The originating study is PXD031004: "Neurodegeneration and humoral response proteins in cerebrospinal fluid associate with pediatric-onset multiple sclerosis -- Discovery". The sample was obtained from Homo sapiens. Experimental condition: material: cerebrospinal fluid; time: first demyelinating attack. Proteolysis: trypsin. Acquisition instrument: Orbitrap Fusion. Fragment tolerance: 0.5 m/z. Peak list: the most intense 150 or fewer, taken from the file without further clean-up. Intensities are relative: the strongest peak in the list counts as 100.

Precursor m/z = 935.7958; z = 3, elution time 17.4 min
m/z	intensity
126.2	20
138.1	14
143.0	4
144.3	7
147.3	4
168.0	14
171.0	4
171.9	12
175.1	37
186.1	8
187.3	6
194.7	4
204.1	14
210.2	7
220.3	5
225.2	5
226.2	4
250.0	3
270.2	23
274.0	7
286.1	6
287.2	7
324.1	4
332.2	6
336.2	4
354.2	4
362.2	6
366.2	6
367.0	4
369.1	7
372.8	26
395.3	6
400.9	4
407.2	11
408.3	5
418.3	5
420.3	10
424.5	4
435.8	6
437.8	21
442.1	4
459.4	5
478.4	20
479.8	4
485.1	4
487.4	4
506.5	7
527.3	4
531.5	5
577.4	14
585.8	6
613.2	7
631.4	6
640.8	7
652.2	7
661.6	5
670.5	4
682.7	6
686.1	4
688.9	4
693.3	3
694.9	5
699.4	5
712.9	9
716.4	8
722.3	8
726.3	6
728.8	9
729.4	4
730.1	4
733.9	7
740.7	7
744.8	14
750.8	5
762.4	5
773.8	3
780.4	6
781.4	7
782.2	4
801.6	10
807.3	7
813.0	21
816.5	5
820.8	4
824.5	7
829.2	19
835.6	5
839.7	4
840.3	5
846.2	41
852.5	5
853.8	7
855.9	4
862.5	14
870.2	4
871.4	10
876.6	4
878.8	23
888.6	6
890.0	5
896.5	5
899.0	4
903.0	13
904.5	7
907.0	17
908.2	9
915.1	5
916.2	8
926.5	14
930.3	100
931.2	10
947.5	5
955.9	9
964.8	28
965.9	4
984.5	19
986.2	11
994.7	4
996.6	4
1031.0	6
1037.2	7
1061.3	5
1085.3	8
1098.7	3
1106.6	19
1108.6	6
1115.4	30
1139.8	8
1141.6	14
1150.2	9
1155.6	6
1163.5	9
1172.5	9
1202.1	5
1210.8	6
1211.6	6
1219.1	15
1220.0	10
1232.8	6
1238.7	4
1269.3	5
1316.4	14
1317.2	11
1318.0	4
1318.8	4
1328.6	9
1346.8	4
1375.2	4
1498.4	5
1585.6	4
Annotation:
175.1	y1 +R
459.4	y4 +AGR
372.8	y7²⁺ +NGN
907.0	y18²⁺
964.8	y19²⁺ +D
1115.4	y22²⁺ +GED
1219.1	y24²⁺ +HA
846.2	y25³⁺ +V
270.2	b3 +AVV
506.5	b5 +VH
577.4	b6 +A
1106.6	b11
1163.5	b12 +G
1316.4	b27²⁺
1141.6	y23-H2O²⁺
Possible identities:
  AVVVHAGEDDLGRGGNQASVENGNAGRR, probability 90%
Modified residues: none; Monoisotopic mass: 2804.3662 Da; Share of listed intensity explained: 22%; From protein: Extracellular superoxide dismutase [Cu-Zn] (SOD3, P08294); Protein positions: 177-204; Protein's organism: Homo sapiens; Order not fixed by the main ion series: A1-V3, G7-D9, R13-E21, N22-N24, A25-R27